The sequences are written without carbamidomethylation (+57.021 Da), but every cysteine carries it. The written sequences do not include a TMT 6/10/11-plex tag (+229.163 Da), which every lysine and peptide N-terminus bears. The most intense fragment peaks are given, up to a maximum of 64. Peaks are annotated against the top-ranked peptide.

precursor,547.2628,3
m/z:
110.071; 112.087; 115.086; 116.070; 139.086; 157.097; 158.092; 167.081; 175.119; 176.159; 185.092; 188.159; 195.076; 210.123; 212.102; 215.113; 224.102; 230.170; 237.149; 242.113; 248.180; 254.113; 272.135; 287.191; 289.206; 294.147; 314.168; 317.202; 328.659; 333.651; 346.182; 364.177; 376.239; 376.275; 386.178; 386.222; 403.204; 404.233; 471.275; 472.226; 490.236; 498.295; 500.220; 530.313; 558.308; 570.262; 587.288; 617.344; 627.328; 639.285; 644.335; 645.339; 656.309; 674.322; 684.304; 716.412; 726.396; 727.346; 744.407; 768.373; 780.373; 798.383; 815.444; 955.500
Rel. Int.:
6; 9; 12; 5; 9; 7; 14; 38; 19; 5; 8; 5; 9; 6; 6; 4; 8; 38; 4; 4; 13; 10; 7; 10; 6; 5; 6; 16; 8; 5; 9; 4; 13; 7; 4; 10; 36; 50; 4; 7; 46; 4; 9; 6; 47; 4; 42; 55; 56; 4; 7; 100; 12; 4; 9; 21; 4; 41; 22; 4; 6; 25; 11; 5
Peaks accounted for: {"175.12": "y1+ +R", "346.18": "y4+ +GGG", "403.20": "y5+ +G", "490.24": "y6+ +S", "587.29": "y7+ +P", "294.15": "y7++", "317.20": "b1+ +S", "404.23": "b2+ +S", "558.31": "b4+ +PG", "645.34": "b5+ +S", "744.41": "b6+ +V", "815.44": "b7+ +A", "158.09": "y1-NH3+", "215.11": "y2-NH3+", "272.14": "y3-NH3+", "386.18": "y5-NH3+", "472.23": "y6-H2O+", "570.26": "y7-NH3+", "656.31": "y8-H3PO4+", "328.66": "y8-H3PO4++", "727.35": "y9-H3PO4+", "364.18": "y9-H3PO4++", "798.38": "y10-H3PO4+", "386.22": "b2-H2O+", "627.33": "b5-H2O+", "726.40": "b6-H2O+", "955.50": "b9-H3PO4+", "289.21": "a1+", "376.24": "a2+", "530.31": "a4+", "617.34": "a5+", "716.41": "a6+", "157.10": "internal-SP-CO", "167.08": "internal-SP-H2O", "185.09": "internal-SP", "224.10": "internal-SPG-H2O", "242.11": "internal-SPG", "112.09": "immonium R-NH3", "230.17": "whole tag"}
Ranking:
1. SSPGSVAAS[Phospho]PSGGGGR: 0.90
Elemental formula: C60[13C]4H108N20[15N]O27P
Precursor error: +6.1 ppm
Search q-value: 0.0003
Organism: Homo sapiens
Measured neutral mass: 1638.767 Da

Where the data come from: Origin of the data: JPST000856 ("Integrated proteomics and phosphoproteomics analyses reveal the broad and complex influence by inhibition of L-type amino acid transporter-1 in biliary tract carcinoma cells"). Source species: Homo sapiens. Sample details: strain: KKU-100; material: biliary tract cancer cells; extract: IMAC phosphopeptide enrichment. Proteins were subjected to digestion with trypsin. The mass spectrometer was Q Exactive.